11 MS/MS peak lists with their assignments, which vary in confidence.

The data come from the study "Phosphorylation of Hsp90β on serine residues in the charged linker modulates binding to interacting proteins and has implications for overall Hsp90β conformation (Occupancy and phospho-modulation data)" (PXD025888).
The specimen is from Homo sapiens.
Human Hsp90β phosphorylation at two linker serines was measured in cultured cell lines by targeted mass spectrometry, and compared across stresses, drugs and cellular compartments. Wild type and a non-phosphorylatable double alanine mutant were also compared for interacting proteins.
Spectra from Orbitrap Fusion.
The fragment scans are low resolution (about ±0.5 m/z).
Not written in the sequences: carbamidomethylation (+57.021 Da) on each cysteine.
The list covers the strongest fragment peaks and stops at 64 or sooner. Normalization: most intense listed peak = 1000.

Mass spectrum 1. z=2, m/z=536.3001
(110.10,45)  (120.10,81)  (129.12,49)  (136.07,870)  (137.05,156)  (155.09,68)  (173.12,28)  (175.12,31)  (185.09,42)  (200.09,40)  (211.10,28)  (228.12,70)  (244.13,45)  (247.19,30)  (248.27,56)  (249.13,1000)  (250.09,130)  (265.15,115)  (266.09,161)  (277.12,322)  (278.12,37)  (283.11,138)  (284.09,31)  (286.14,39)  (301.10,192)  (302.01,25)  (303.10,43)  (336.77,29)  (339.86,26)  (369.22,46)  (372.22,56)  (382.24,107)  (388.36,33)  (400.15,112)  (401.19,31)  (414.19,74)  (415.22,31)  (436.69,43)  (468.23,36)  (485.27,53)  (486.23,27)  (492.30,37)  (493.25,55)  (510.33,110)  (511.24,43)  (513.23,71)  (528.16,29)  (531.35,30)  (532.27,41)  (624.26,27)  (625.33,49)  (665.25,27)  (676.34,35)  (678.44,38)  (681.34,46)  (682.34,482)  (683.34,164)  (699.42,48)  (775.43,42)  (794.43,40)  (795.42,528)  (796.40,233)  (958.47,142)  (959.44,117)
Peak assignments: y1 at 155.09, y2 at 283.11, y3 at 382.24, y4 at 510.33, y5 at 625.33, y6 at 682.34, y7 at 795.42, y8 at 958.47, b2 at 277.12, y2-H2O at 265.15, y2-NH3 at 266.09, y4-H2O at 492.30, y4-NH3 at 493.25, b3-H2O at 372.22, a2 at 249.13, imm Y at 136.07, y4 13C at 511.24, y6 13C at 683.34, y7 13C at 796.40
Matches:
1. IYIGDQVQK[+8.0142] - 0.99
Precursor mass error: +0.5 ppm; Explained intensity: 67%; Source protein: Exportin-7 (XPO7, Q9UIA9); Taxon: Homo sapiens; Precursor neutral mass: 1070.586 Da

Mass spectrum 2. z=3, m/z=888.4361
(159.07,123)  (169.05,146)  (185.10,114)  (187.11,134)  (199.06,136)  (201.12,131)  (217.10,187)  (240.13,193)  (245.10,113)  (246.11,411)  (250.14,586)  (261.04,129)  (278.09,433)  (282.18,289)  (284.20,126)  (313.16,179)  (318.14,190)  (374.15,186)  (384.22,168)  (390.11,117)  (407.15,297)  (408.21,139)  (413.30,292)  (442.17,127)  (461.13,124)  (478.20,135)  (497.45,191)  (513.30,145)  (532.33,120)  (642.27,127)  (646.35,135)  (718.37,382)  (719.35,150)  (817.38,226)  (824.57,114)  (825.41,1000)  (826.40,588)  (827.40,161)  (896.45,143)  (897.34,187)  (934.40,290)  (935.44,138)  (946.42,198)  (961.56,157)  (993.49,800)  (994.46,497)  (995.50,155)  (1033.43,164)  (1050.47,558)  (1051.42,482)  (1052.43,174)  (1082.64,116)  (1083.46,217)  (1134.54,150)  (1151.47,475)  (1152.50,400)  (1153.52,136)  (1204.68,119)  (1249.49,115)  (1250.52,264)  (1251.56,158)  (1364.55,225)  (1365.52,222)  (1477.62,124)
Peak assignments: y3 at 313.16, y4 at 384.22, y5 at 513.30, y8 at 825.41, y8^2+ at 413.30, y9 at 896.45, y10 at 993.49, y10^2+ at 497.45, y11 at 1050.47, y12 at 1151.47, y13 at 1250.52, b2 at 278.09, b3 at 407.15, b4 at 478.20, b24^2+ at 1204.68, y12-NH3 at 1134.54, b2-NH3 at 261.04, b4-NH3 at 461.13, b6-H2O at 646.35, a2 at 250.14, b3-NH3 or b7^2+ at 390.11, y8 13C at 826.40, y10 13C at 994.46, y12 13C at 1152.50, y13 13C at 1251.56
Matches:
1. NYEASVDSLTFSVVTGPAPSQEAGTK[+8.0142] - 0.99
Precursor mass error: +0.4 ppm; Explained intensity: 53%; Source protein: Protein-glutamine gamma-glutamyltransferase 2 (TGM2, P21980); Taxon: Homo sapiens; Precursor neutral mass: 2662.286 Da

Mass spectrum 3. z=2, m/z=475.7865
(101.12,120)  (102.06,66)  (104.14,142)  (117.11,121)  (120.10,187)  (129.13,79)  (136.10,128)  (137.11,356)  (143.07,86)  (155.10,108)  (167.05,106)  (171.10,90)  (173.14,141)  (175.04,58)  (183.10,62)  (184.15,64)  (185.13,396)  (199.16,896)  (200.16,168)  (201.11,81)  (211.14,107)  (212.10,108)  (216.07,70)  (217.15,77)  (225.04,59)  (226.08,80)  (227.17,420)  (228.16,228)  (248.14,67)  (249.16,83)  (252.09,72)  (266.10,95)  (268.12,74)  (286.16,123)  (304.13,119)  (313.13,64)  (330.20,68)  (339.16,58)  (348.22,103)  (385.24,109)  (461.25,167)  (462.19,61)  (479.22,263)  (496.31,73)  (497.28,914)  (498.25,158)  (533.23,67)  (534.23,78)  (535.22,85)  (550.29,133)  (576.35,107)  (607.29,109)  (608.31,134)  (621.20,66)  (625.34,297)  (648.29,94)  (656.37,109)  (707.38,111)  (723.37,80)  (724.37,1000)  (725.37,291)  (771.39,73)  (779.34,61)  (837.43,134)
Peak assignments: y1 at 185.13, y2 at 286.16, y4 at 497.28, y4^2+ at 249.16, y5 at 625.34, y5^2+ at 313.13, y6 at 724.37, y7 at 837.43, b2 at 227.17, y1-H2O at 167.05, y2-H2O at 268.12, y4-H2O at 479.22, y5-H2O at 607.29, y5-NH3 at 608.31, y6-NH3 at 707.38, b5-NH3 at 534.23, b6-NH3 at 648.29, a2 at 199.16, y4 13C at 498.25, y6 13C at 725.37
Matches:
1. LIVQPNTR[+10.0083] - 0.99
Precursor mass error: +0.0 ppm; Explained intensity: 56%; Source protein: Dipeptidyl peptidase 3 (DPP3, Q9NY33); Taxon: Homo sapiens; Precursor neutral mass: 949.558 Da

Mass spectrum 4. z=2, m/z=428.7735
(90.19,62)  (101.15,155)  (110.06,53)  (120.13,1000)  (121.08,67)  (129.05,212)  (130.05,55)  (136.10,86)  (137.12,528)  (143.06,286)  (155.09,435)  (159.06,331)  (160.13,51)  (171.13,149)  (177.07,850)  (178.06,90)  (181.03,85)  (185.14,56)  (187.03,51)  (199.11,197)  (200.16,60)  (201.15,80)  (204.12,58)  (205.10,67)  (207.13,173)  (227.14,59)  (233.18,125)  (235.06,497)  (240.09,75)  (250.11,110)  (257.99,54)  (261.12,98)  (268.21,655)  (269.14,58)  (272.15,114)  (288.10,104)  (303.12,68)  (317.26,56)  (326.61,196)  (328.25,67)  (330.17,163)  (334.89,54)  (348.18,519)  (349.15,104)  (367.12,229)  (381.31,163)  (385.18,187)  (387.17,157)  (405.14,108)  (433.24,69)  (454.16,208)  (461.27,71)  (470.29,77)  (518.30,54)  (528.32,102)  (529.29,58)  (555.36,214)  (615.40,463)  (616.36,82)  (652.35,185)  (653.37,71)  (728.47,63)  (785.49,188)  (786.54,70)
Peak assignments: y1 at 155.09, y2 at 268.21, y3 at 381.31, y4 at 528.32, y5 at 615.40, y6 at 728.47, y7 at 785.49, b2 at 129.05, y1-H2O at 137.12, y2-H2O at 250.11, a2 at 101.15, imm F at 120.13, y5 13C at 616.36, y7 13C at 786.54
Matches:
1. AGISFIIK[+8.0142] - 0.99
Precursor mass error: +1.8 ppm; Explained intensity: 38%; Source protein: General transcription factor II-I (GTF2I, P78347); Taxon: Homo sapiens; Precursor neutral mass: 855.532 Da

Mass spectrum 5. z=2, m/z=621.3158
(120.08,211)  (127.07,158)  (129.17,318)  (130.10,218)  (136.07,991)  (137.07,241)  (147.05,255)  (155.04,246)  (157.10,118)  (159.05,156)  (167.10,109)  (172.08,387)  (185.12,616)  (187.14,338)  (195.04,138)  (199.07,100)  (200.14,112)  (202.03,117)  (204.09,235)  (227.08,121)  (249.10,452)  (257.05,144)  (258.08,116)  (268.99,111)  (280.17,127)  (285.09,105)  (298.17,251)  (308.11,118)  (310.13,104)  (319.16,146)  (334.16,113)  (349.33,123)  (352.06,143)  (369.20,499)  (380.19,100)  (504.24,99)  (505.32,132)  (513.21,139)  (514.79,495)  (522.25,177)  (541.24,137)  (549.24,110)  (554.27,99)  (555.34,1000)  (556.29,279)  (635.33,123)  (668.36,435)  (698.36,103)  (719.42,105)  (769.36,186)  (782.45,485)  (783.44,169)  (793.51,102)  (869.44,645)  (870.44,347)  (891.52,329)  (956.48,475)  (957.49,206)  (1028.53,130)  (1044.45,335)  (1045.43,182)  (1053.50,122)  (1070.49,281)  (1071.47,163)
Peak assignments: y1 at 185.12, y2 at 298.17, y3 at 369.20, y4 at 555.34, y5 at 668.36, y6 at 782.45, y7 at 869.44, y8 at 956.48, y9 at 1070.49, b2 at 172.08, y1-H2O at 167.10, y2-H2O at 280.17, y9-NH3 at 1053.50, b2-NH3 at 155.04, b3-NH3 at 268.99, imm W at 159.05, y4 13C at 556.29, y6 13C at 783.44, y7 13C at 870.44, y8 13C at 957.49, y9 13C at 1071.47
Matches:
1. GNNSSNIWALR[+10.0083] - 0.99
Precursor mass error: -1.4 ppm; Explained intensity: 46%; Source protein: Beta-adducin (ADD2, P35612); Taxon: Homo sapiens; Precursor neutral mass: 1240.617 Da

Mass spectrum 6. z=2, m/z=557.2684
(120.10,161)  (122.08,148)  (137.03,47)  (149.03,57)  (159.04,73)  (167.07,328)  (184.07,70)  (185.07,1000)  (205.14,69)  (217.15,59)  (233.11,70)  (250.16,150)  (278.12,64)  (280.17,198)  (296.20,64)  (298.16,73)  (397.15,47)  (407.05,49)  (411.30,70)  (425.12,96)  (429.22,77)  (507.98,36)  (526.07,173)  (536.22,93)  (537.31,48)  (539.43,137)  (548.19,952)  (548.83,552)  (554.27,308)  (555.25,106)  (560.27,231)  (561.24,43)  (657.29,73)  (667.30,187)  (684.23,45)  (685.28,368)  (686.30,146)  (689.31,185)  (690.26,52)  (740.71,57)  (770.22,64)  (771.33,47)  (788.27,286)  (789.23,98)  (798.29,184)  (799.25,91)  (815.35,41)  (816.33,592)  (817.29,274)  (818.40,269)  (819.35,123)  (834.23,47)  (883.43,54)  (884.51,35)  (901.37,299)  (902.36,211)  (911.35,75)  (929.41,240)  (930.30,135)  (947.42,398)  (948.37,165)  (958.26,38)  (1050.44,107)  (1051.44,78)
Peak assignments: y1 at 185.07, y2 at 298.16, y3 at 429.22, y4 at 560.27, y5 at 689.31, y6 at 818.40, y7 at 947.42, b2 at 296.20, b3 at 425.12, b4 at 554.27, b5 at 685.28, b6 at 816.33, b7 at 929.41, y1-H2O at 167.07, y2-H2O at 280.17, y3-H2O at 411.30, b2-H2O at 278.12, b3-H2O at 407.05, b4-H2O at 536.22, b5-H2O at 667.30, b6-H2O at 798.29, b7-H2O at 911.35, a3 at 397.15, a5 at 657.29, a7 at 901.37, prec-H2O^2+ at 548.19, b4 13C at 555.25, y4 13C at 561.24, b5 13C at 686.30, y5 13C at 690.26, b6-H2O 13C at 799.25, b6 13C at 817.29, y6 13C at 819.35, b7 13C at 930.30, y7 13C at 948.37
Matches:
1. R[+10.0083]EEEMMIR[+10.0083] - 0.99
Precursor mass error: +0.1 ppm; Explained intensity: 71%; Source protein: Splicing factor, proline- and glutamine-rich (SFPQ, P23246); Taxon: Homo sapiens; Precursor neutral mass: 1112.522 Da

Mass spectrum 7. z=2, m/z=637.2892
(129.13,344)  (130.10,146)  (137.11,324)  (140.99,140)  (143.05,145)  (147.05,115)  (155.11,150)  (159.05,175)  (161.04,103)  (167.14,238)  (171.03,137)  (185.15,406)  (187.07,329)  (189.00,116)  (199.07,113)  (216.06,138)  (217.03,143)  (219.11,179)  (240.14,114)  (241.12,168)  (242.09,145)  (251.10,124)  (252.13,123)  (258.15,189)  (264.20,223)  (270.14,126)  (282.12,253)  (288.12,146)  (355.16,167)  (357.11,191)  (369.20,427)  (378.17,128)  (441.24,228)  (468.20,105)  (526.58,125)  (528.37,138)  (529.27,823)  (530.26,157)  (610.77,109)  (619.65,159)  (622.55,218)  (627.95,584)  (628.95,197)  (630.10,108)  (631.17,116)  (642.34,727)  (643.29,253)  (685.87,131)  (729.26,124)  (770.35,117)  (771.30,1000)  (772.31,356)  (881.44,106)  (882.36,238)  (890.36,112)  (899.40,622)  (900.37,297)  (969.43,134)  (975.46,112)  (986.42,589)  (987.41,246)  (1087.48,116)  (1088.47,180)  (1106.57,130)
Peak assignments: y1 at 185.15, y2 at 282.12, y3 at 369.20, y4 at 529.27, y5 at 642.34, y6 at 771.30, y7 at 899.40, y8 at 986.42, y9 at 1087.48, b2 at 187.07, b3 at 288.12, y1-H2O at 167.14, y2-H2O at 264.20, y7-H2O at 881.44, y7-NH3 at 882.36, y8-NH3 at 969.43, b3-H2O at 270.14, b4-H2O at 357.11, b9-NH3 at 975.46, a2 at 159.05, prec-H2O^2+ at 627.95, y4 13C at 530.26, y5 13C at 643.29, y6 13C at 772.31, y7 13C at 900.37, y8 13C at 987.41
Matches:
1. ADTSQEICSPR[+10.0083] - 0.99
Precursor mass error: -0.4 ppm; Explained intensity: 61%; Source protein: Nuclear pore complex protein Nup98-Nup96 (NUP98, P52948); Taxon: Homo sapiens; Precursor neutral mass: 1272.564 Da

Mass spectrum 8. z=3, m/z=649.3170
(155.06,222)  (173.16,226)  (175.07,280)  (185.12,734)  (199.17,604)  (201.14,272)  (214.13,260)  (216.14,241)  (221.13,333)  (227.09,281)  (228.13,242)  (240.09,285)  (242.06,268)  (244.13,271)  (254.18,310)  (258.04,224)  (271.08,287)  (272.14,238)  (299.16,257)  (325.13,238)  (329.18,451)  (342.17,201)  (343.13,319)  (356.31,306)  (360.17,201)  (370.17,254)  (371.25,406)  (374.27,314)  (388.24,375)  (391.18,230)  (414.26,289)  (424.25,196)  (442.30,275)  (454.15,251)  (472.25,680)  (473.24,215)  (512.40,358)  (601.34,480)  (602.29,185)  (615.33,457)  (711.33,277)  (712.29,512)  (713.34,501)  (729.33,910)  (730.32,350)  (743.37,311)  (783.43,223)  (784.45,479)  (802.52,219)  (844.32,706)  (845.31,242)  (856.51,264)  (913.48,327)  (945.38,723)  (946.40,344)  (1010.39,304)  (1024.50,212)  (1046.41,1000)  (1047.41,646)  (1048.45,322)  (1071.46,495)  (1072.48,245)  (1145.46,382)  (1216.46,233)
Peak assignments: y1 at 185.12, y3 at 371.25, y4 at 472.25, y5 at 601.34, y6 at 729.33, y7 at 844.32, y8 at 945.38, y9 at 1046.41, y10 at 1145.46, y11 at 1216.46, b5 at 388.24, y4-H2O at 454.15, y6-H2O at 711.33, b4-H2O at 271.08, b5-H2O at 370.17, b10-H2O at 783.43, a5 at 360.17, y4 13C at 473.24, y5 13C at 602.29, y7 13C at 845.31, y8 13C at 946.40, y9 13C at 1047.41
Matches:
1. GSSGVGLTAAVTTDQETGER[+10.0083] - 0.99
Precursor mass error: +1.4 ppm; Explained intensity: 43%; Source protein: DNA replication licensing factor MCM3 (MCM3, P25205); Taxon: Homo sapiens; Precursor neutral mass: 1944.929 Da

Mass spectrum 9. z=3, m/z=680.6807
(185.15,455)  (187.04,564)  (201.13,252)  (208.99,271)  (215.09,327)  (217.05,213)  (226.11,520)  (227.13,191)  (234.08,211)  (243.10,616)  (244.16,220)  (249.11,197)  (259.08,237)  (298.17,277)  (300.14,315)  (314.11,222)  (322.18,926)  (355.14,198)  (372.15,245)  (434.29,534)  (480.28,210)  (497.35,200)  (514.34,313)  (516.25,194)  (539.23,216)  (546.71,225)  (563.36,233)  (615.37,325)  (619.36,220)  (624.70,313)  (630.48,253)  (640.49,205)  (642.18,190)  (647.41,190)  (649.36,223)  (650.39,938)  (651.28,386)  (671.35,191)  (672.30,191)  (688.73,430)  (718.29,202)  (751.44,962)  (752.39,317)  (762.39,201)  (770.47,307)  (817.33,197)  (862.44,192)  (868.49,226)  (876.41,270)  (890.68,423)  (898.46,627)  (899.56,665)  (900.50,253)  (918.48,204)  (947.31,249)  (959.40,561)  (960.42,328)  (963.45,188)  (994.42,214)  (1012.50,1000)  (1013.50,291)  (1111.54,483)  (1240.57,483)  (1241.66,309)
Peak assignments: y3 at 434.29, y4 at 563.36, y5 at 650.39, y6 at 751.44, y7 at 898.46, y8 at 1012.50, y9 at 1111.54, y10 at 1240.57, y11^2+ at 688.73, y12^2+ at 770.47, y14^2+ at 899.56, y15^2+ at 963.45, b2 at 243.10, b3 at 372.15, b3-NH3 at 355.14, a2 at 215.09, y5 13C at 651.28, y6 13C at 752.39, y8 13C at 1013.50, y10 13C at 1241.66
Matches:
1. NQEEYK[+8.0142]EVNFTSELR[+10.0083]K[+8.0142] - 0.99
Precursor mass error: +1.6 ppm; Explained intensity: 44%; Source protein: Targeting protein for Xklp2 (TPX2, Q9ULW0); Taxon: Homo sapiens; Precursor neutral mass: 2039.020 Da

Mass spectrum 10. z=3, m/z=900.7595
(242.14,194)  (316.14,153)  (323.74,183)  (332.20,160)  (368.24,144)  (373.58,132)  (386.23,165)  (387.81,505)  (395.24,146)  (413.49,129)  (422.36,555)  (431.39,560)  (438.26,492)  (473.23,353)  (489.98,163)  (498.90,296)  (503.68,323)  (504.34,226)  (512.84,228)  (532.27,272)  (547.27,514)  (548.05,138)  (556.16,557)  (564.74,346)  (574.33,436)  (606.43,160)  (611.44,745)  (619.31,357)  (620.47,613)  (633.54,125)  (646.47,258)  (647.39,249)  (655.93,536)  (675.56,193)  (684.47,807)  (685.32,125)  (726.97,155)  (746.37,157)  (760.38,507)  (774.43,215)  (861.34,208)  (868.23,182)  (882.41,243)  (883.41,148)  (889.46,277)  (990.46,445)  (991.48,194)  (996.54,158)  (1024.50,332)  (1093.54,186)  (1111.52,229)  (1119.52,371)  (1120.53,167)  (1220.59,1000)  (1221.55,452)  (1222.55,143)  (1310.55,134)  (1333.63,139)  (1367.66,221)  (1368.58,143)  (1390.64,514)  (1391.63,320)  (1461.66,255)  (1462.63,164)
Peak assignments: y2 at 242.14, y4 at 386.23, y5 at 473.23, y6 at 574.33, y7 at 760.38, y8 at 889.46, y9 at 990.46, y10 at 1119.52, y11 at 1220.59, y12 at 1333.63, y13 at 1390.64, y14 at 1461.66, b3 at 395.24, b4 at 532.27, b5 at 646.47, b5^2+ at 323.74, b6 at 774.43, b6^2+ at 387.81, b7 at 861.34, b7^2+ at 431.39, b8 at 1024.50, b8^2+ at 512.84, b9 at 1111.52, b10^2+ at 620.47, b11 at 1310.55, b11^2+ at 655.93, b12 at 1367.66, b12^2+ at 684.47, y4-H2O at 368.24, b9-H2O at 1093.54, b12-H2O^2+ at 675.56, a4 at 504.34, a6 at 746.37, a8 at 996.54, y9 13C at 991.48, y10 13C at 1120.53, y11 13C at 1221.55, b12 13C at 1368.58, y13 13C at 1391.63, y14 13C at 1462.63
Matches:
1. R[+10.0083]VEHNQSYSQAGITETEWTSGSSK[+8.0142] - 0.99
Precursor mass error: +0.9 ppm; Explained intensity: 66%; Source protein: Lamina-associated polypeptide 2, isoforms beta/gamma (TMPO, P42167); Taxon: Homo sapiens; Precursor neutral mass: 2699.257 Da

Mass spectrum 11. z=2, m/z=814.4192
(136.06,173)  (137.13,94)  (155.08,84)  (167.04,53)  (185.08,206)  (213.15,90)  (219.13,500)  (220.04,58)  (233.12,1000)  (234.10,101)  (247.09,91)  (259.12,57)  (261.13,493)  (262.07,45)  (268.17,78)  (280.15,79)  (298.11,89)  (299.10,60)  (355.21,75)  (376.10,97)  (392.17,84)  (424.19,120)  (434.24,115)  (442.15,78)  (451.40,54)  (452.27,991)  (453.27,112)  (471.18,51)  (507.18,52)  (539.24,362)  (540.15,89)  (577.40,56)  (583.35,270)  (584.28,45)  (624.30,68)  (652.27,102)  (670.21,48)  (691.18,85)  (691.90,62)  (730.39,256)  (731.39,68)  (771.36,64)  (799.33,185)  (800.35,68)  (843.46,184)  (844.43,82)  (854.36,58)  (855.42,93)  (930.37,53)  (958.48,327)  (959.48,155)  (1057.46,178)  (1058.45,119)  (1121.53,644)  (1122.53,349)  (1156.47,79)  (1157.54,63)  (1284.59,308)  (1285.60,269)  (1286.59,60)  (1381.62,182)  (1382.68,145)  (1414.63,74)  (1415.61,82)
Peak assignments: y1 at 155.08, y2 at 268.17, y3 at 355.21, y4 at 452.27, y5 at 583.35, y6 at 730.39, y7 at 843.46, y8 at 958.48, y9 at 1121.53, y10 at 1284.59, y11 at 1381.62, y11^2+ at 691.18, b2 at 247.09, b4 at 507.18, b5 at 670.21, y4-H2O at 434.24, b5-H2O at 652.27, a2 at 219.13, imm Y at 136.06, y4 13C at 453.27, y5 13C at 584.28, y6 13C at 731.39, y7 13C at 844.43, y8 13C at 959.48, y9 13C at 1122.53, y10 13C at 1285.60, y11 13C at 1382.68
Matches:
1. FVPYYDLFMPSLK[+8.0142] - 0.75
2. FVPYYDIFMPSLK[+8.0142] - 0.25
These differ only by I and L, which have the same mass.
Precursor neutral mass: 1626.824 Da